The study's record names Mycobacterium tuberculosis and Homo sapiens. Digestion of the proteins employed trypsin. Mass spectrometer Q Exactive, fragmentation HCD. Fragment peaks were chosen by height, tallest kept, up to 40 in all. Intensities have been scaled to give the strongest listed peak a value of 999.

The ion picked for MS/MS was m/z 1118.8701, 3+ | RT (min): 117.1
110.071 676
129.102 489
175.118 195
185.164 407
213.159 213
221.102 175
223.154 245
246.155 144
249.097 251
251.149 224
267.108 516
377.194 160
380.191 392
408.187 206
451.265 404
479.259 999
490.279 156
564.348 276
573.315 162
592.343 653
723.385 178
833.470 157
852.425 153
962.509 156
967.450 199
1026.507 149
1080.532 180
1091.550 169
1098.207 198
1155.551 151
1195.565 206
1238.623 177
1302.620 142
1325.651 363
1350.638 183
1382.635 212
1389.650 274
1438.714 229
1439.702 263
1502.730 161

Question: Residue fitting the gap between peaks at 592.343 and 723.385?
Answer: gap=131.042; residue=methionine (M); residue mass=131.040

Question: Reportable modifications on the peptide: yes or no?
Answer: Yes, oxidation on M24.

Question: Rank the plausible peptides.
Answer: {"VIEHIMEDLDTNADKQLSFEEFIM(+15.99)LMAR": "99%"}

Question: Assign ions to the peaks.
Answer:
175.118 → y1
246.155 → y2
377.194 → y3
490.279 → y4
1026.507 → y8
1155.551 → y9
1302.620 → y10
1389.650 → y11
1502.730 → y12
213.159 → b2
479.259 → b4
592.343 → b5
723.385 → b6
852.425 → b7
967.450 → b8
1080.532 → b9
1195.565 → b10
573.315 → y5-CH4SO
833.470 → y7-CH4SO
962.509 → y8-CH4SO
1091.550 → y9-CH4SO
1238.623 → y10-CH4SO
1325.651 → y11-CH4SO
1350.638 → b23-H2O++
185.164 → a2
451.265 → a4
564.348 → a5
223.154 → internal-HI-CO
249.097 → internal-EH-H2O
251.149 → internal-HI
267.108 → internal-EH
380.191 → internal-IEH
110.071 → H immonium

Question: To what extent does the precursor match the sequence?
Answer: The theoretical value, m/z 1118.8733, yields a relative error of -2.9 ppm.